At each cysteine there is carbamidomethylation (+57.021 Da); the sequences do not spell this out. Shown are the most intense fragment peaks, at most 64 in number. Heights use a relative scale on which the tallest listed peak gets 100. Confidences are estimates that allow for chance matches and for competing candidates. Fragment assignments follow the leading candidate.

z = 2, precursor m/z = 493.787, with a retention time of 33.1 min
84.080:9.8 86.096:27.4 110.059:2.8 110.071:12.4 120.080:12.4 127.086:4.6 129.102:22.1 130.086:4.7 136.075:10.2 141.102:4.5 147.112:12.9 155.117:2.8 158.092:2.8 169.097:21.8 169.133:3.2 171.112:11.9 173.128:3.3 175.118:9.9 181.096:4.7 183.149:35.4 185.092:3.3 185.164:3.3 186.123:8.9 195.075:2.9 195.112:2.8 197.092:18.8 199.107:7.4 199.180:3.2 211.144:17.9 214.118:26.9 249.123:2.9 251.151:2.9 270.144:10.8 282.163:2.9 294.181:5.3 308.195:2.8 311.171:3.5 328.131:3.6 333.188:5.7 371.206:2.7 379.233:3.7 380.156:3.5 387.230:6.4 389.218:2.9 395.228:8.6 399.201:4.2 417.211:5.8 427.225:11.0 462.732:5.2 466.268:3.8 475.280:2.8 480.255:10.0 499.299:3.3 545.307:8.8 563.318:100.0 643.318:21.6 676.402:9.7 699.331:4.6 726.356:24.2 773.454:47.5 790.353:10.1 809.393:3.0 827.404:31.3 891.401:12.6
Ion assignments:
84.080	K-NH3 immonium
86.096	L/I immonium
120.080	F immonium
129.102	y(1)-H2O
130.086	y(1)-NH3
141.102	PA-CO internal
147.112	y(1)
169.097	PA internal
183.149	PL-CO internal
186.123	a(2)
197.092	b(2)-NH3
211.144	PL internal
214.118	b(2)
249.123	TF internal
270.144	PAT internal
282.163	y(5)++
294.181	y(2)
308.195	PLP internal
311.171	b(3)
379.233	PLPA internal
387.230	y(7)++
395.228	y(3)
417.211	PATF internal
466.268	y(4)
545.307	y(5)-H2O
563.318	y(5)
676.402	y(6)
773.454	y(7)
Proposed sequence: VNPLPATFK, 99%
Theoretical neutral mass: 985.5597 Da; Share of listed intensity explained: 63%; Cleavages seen: 7 of 8; Cleavage: one end was not made by the enzyme; Residues whose order the peaks leave open: V1-N2

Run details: The sample was obtained from Prevotella intermedia ATCC 25611 = DSM 20706. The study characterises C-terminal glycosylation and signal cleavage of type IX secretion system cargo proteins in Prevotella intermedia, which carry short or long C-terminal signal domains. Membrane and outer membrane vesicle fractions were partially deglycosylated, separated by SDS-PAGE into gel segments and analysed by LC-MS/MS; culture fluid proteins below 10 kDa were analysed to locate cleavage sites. Sample conditions: strain: ATCC 25611; medium: brain-heart infusion and tryptic soy broth with hemin, vitamin K and cysteine; time: 24 h growth. Protein digestion was performed with trypsin. Data acquired on Orbitrap Fusion Lumos.